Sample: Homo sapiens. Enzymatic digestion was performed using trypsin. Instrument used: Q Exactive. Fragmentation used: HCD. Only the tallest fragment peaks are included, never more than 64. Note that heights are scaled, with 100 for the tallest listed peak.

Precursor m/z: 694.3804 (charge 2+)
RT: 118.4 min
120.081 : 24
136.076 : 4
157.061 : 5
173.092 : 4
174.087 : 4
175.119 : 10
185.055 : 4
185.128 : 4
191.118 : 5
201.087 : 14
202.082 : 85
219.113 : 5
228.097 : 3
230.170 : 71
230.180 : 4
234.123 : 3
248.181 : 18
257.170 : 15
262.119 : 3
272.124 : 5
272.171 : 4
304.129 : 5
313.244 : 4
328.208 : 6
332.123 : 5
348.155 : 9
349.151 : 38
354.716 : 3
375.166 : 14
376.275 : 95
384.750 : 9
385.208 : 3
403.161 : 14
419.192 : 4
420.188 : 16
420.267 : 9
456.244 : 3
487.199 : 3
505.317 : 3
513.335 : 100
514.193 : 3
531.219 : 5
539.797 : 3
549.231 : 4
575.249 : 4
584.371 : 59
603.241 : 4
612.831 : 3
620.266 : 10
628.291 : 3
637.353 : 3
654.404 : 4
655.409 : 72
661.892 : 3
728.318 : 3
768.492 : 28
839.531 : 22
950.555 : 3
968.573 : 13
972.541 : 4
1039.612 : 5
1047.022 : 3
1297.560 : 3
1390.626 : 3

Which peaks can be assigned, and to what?
513.335 y2, 376.275 y1, 202.082 b2, 655.409 y4, 230.170 tag ion, 584.371 y3, 349.151 b3, 768.492 y5, 120.081 imm. F, 839.531 y6, 420.188 b4, 201.087 int(AE), 403.161 b4-17, 968.573 y7, 620.266 b6, 420.267 y6^2, 384.750 y5^2, 348.155 int(FAE), 1039.612 y8, 272.124 int(AEA), 332.123 b3-17, 531.219 b5-18, 191.118 int(FA-28), 219.113 int(FA), 173.092 int(AE-28), 174.087 a2, 549.231 b5, 185.055 b2-17, 419.192 int(FAEA), 185.128 int(AL), 603.241 b6-17, 262.119 int(NF), 950.555 y7-18, 234.123 int(NF-28), 385.208 int(AEAL)

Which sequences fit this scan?
SNFAEALAAHK(+229.16)
Match confidence: secure

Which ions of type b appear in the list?
b2, b3, b4, b5 and b6.

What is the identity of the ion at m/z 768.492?
m/z 768.492 represents y5, namely the last 5 residues (LAAHK), charge 1+.